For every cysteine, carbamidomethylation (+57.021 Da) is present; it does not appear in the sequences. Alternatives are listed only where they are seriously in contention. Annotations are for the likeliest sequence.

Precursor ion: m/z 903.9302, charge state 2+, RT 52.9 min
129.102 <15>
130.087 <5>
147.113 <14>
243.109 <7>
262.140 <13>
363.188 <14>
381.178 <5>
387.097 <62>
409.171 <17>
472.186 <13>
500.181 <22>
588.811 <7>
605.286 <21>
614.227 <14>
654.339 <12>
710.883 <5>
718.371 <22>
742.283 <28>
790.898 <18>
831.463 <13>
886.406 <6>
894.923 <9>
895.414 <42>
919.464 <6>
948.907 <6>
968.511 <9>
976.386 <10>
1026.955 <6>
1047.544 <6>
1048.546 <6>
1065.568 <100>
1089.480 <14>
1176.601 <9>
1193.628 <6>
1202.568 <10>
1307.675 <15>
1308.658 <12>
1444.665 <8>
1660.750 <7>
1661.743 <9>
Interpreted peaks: 129.102 -> y1-H2O, 130.087 -> y1-NH3, 147.113 -> y1, 243.109 -> int(NQ), 262.140 -> y2, 363.188 -> y3, 387.097 -> b3, 472.186 -> a4, 500.181 -> b4, 588.811 -> y10-NH3++, 605.286 -> y5, 614.227 -> b5, 654.339 -> y11++, 710.883 -> y12++, 718.371 -> y6, 742.283 -> b6, 790.898 -> y13++, 831.463 -> y7, 894.923 -> p-H2O++, 895.414 -> p-NH3++, 968.511 -> y8, 976.386 -> b8, 1048.546 -> y9-NH3, 1065.568 -> y9, 1089.480 -> b9, 1176.601 -> y10-NH3, 1193.628 -> y10, 1202.568 -> b10, 1307.675 -> y11, 1444.665 -> b12, 1660.750 -> b14, 1661.743 -> b14 isotope
Hits:
1. [-17.0265]-QDCINQPHLLNQTDK | almost certain, 99%
Mods: cyclisation to pyroglutamate on the N-terminus; Elemental formula: C75H119N23O27S; Error: +5.1 ppm; Bonds covered: 12 of 14; Protein: Zinc finger protein Rlf (RLF, Q13129); Species: Homo sapiens; Order taken from the database: Q1-D2, N11-Q12

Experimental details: Taxonomy: Homo sapiens. Conditions of this sample: strain: U2OS; treatment: hydroxyurea; time: 2 h; extract: His10-SUMO-2 conjugate purification (denaturing). Proteins were cut into peptides with trypsin. These are HCD spectra.